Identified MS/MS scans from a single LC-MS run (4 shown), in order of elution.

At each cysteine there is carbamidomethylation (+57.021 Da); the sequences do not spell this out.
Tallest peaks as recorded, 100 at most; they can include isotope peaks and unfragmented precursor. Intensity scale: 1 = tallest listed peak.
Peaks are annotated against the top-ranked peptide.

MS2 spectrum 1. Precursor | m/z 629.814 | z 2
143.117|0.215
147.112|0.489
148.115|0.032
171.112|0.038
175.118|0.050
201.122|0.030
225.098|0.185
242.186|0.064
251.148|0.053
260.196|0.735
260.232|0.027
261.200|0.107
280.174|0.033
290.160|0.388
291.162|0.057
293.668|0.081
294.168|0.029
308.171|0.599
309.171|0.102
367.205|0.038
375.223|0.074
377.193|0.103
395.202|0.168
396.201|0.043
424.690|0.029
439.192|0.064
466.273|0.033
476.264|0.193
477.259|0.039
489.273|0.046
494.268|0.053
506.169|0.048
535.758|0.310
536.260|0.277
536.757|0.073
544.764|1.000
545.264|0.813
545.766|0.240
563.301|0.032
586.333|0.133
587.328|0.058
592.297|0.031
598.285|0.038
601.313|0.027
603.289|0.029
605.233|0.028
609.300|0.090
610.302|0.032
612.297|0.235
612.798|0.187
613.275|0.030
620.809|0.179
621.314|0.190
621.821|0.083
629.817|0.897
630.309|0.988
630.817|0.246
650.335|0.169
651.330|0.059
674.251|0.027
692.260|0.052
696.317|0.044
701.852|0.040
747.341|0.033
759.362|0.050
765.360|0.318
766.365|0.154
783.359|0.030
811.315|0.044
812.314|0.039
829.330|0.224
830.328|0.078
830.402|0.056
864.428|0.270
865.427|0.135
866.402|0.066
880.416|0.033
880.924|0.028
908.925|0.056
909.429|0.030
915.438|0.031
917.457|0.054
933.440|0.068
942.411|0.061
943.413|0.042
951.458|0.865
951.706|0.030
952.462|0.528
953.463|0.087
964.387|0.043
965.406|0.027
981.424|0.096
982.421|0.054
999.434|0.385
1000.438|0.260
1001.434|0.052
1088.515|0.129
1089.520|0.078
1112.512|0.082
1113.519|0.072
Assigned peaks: [(147.11, "y1+ +K"), (260.20, "y2+ +I"), (375.22, "y3+ +D"), (476.26, "y4+ +T"), (563.30, "y5+ +S"), (650.34, "y6+ +S"), (765.36, "y7+ +D"), (864.43, "y8+ +V"), (951.46, "y9+ +S"), (1088.52, "y10+ +H"), (544.76, "y10++"), (171.11, "b2+ +GI"), (308.17, "b3+ +H"), (395.20, "b4+ +S"), (494.27, "b5+ +V"), (609.30, "b6+ +D"), (783.36, "b8+ +SS"), (999.43, "b10+ +TD"), (1112.51, "b11+ +I"), (242.19, "y2-H2O+"), (747.34, "y7-H2O+"), (933.44, "y9-H2O+"), (535.76, "y10-H2O++"), (592.30, "y11-H2O++"), (290.16, "b3-H2O+"), (377.19, "b4-H2O+"), (866.40, "b9-H2O+"), (981.42, "b10-H2O+"), (143.12, "a2+"), (280.17, "a3+"), (367.21, "a4+"), (466.27, "a5+"), (620.81, "prec-H2O++"), (629.82, "prec++"), (225.10, "int HS"), (251.15, "int IH"), (439.19, "int HSVD"), (148.12, "y1+ isotope"), (261.20, "y2+ isotope"), (291.16, "b3-H2O+ isotope"), (309.17, "b3+ isotope"), (536.26, "y10-H2O++ isotope"), (536.76, "y10-H2O++ 2nd isotope"), (545.26, "y10++ isotope"), (545.77, "y10++ 2nd isotope"), (610.30, "b6+ isotope"), (621.31, "prec-H2O++ isotope"), (621.82, "prec-H2O++ 2nd isotope"), (766.37, "y7+ isotope"), (865.43, "y8+ isotope"), (952.46, "y9+ isotope"), (953.46, "y9+ 2nd isotope"), (982.42, "b10-H2O+ isotope"), (1000.44, "b10+ isotope"), (1001.43, "b10+ 2nd isotope"), (1089.52, "y10+ isotope"), (1113.52, "b11+ isotope")]
Sequences that fit: {"GIHSVDSSTDIK": 0.99}
Monoisotopic mass: 1257.6201 Da | Intensity explained: 77% | Cleavages seen: 10 of 11

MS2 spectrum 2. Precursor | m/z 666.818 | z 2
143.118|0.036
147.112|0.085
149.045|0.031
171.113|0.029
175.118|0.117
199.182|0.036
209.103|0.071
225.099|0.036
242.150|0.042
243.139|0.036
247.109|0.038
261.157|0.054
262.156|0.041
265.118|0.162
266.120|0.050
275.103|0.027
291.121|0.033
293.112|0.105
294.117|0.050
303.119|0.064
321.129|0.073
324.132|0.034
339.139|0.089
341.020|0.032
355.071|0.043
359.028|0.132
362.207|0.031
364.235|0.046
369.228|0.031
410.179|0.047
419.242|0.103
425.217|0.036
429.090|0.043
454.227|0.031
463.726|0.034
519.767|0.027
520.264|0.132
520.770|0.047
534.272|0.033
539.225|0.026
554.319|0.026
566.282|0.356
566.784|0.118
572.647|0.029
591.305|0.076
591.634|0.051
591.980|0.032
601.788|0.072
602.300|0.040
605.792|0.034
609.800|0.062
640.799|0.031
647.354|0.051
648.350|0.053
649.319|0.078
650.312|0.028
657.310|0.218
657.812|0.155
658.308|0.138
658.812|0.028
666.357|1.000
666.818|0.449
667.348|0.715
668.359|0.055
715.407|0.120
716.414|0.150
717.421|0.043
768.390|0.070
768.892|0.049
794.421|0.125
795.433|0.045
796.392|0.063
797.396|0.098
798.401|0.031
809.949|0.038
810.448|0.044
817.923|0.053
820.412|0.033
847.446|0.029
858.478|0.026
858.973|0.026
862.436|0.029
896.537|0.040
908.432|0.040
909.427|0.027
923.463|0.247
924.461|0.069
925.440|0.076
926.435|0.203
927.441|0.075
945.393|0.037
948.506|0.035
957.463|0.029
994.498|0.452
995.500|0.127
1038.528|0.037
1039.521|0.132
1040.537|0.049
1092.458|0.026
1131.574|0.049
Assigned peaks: [(175.12, "y1+ +R"), (419.24, "y3+ +IM"), (534.27, "y4+ +D"), (647.35, "y5+ +L"), (794.42, "y6+ +F"), (923.46, "y7+ +E"), (994.50, "y8+ +A"), (1131.57, "y9+ +H"), (566.28, "y9++"), (609.80, "y10++ +S"), (339.14, "b3+ +NSH"), (410.18, "b4+ +A"), (539.23, "b5+ +E"), (321.13, "b3-H2O+"), (666.82, "prec++"), (566.78, "y9++ isotope"), (924.46, "y7+ isotope"), (995.50, "y8+ isotope")]
Sequences that fit: {"NSHAEFLDIMR": 0.99}
Monoisotopic mass: 1331.6292 Da | Intensity explained: 29% | Cleavages seen: 9 of 10

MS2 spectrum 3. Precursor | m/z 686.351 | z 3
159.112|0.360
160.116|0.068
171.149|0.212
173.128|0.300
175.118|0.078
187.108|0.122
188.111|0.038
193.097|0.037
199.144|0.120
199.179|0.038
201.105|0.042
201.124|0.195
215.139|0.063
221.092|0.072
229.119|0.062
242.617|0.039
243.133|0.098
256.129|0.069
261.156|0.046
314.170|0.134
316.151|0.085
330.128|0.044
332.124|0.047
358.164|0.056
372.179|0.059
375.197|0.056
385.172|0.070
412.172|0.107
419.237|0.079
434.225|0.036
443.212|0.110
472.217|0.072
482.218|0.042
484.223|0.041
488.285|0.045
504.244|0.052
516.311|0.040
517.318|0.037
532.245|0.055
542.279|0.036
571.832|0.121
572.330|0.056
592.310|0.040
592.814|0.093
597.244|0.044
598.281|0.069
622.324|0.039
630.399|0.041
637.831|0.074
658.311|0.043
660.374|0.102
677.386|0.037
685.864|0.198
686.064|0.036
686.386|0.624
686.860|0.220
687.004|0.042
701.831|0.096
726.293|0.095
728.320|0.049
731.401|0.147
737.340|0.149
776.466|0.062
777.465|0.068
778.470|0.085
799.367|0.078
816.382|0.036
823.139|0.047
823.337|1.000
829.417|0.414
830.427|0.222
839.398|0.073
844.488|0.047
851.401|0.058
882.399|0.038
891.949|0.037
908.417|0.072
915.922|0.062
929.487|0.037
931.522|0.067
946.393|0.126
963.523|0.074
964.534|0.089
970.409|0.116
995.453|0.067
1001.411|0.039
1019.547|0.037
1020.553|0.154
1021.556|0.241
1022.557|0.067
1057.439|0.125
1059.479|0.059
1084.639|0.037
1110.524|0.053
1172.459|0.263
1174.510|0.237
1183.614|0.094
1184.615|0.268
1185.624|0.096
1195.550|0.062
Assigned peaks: [(261.16, "y2+ +NK"), (375.20, "y3+ +N"), (488.29, "y4+ +I"), (660.37, "y6+ +TA"), (731.40, "y7+ +A"), (844.49, "y8+ +L"), (931.52, "y9+ +S"), (726.29, "b7+"), (839.40, "b8+ +L"), (908.42, "b9-H2O+"), (995.45, "b10-H2O+"), (1195.55, "b12-H2O+"), (598.28, "b12-H2O++")]
Sequences that fit: {"ESHGSVELSSLSLATAINNK": 0.90}
Monoisotopic mass: 2056.0437 Da | Intensity explained: 9% | Cleavages seen: 9 of 19
Probable second peptide in the scan: SLDSFPEDFCR/2 at m/z 686.79, with y1+ 175.12, b2+ 201.12, b3+ 316.15, y3+ 482.22, y4+ 597.24, y6+ 823.34, y7+ 970.41, y8+ 1057.44

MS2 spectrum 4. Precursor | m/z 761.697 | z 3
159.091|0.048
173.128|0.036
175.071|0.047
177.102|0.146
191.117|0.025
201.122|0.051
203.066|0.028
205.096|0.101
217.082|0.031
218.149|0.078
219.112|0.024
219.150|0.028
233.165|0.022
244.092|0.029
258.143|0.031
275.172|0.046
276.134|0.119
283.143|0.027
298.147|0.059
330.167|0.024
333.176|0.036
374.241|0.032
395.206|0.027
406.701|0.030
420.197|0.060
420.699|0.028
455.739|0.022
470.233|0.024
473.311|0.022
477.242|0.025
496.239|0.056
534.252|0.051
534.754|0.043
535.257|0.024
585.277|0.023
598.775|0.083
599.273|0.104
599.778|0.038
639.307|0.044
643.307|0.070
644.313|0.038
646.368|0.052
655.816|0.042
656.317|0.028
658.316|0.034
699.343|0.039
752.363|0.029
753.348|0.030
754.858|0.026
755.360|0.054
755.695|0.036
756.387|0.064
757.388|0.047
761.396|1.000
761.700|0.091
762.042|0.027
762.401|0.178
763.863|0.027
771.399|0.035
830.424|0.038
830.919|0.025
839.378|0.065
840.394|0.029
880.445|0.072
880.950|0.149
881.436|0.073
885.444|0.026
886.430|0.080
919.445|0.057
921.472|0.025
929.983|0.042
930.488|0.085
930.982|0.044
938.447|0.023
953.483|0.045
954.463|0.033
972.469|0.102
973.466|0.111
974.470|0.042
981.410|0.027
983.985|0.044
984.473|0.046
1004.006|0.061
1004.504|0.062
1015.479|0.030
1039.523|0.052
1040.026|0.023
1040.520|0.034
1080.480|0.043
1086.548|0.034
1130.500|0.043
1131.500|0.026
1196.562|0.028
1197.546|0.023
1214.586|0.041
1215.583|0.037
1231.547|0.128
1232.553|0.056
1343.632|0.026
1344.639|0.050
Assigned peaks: [(658.32, "y5+"), (771.40, "y6+ +L"), (886.43, "y7+ +D"), (1015.48, "y8+ +E"), (1130.50, "y9+ +D"), (1231.55, "y10+ +T"), (953.48, "b8+"), (477.24, "b8++"), (699.34, "b12++"), (395.21, "b3-NH3+"), (761.70, "prec+++"), (159.09, "Imm-W"), (1131.50, "y9+ isotope"), (1232.55, "y10+ isotope")]
Sequences that fit: {"WKPANLNEVTDEDLNSYFK": 0.90}
Monoisotopic mass: 2282.0855 Da | Intensity explained: 12% | Cleavages seen: 7 of 18
Probable second peptide in the scan: DSIEKEHVEEISELFYDAK/3 at m/z 761.03, with b2+ 203.07, y2+ 218.15, y3+ 333.18, y4+ 496.24, y5+ 643.31, y6+ 756.39, y8+ 972.47, y10+ 1214.59, y11+ 1343.63

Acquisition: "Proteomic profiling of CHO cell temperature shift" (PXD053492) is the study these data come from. The specimen is from Cricetulus griseus. Conditions of this sample: strain: CHO-K1 (monoclonal antibody producing); material: cells; medium: SFM-II; treatment: temperature shift to 31 °C. Proteins were digested with trypsin. The measurements used Orbitrap Eclipse as the mass spectrometer and HCD for fragmentation.